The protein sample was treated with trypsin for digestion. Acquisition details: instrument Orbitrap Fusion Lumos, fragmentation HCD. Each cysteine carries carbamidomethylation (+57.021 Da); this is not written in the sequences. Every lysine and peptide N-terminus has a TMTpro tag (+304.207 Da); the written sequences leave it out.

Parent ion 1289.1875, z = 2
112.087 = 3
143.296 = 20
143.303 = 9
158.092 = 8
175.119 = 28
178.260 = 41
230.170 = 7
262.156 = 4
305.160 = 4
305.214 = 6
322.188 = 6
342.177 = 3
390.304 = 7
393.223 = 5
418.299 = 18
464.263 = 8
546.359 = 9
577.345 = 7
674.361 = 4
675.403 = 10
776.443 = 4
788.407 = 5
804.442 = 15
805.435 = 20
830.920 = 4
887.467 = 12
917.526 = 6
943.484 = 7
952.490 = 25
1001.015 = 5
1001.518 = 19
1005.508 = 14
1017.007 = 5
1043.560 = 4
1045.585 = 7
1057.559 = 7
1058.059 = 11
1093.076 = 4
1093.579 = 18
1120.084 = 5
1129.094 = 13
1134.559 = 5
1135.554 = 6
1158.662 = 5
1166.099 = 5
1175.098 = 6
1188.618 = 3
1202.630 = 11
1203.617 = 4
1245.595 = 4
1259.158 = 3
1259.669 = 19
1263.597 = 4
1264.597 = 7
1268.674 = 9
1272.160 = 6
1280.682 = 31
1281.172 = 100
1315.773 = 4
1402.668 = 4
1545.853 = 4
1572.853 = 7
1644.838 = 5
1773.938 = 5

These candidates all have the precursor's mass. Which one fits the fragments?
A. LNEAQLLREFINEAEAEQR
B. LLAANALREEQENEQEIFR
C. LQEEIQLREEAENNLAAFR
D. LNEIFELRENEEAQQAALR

Answer C: LQEEIQLREEAENNLAAFR. b and y ions matched to peaks: 2 for A, 4 for B, 23 for C and 2 for D.

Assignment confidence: very strong
Fragment assignments:
1280.682  p-NH3++
175.119  y1
805.435  y7
418.299  b1
804.442  b4
1005.508  y9
887.467  y15++
1058.059  b15++ 13C
675.403  b3
546.359  b2
464.263  y4
158.092  y1-NH3
943.484  y16-NH3++
1057.559  b15++
390.304  a1
577.345  y5
1572.853  b10
1045.585  b6
1135.554  y10 13C
322.188  y2
917.526  b5
305.214  cleaved tag
1134.559  y10
788.407  y7-NH3
1001.015  b14++
1773.938  y15
393.223  y3
1158.662  b7
1120.084  b17-NH3++
674.361  y6-NH3
305.160  y2-NH3
776.443  a4
1263.597  y11
1245.595  y11-H2O
830.920  y14++
1093.076  b16++
1402.668  y12-NH3
112.087  imm(R-NH3)
342.177  internal NNL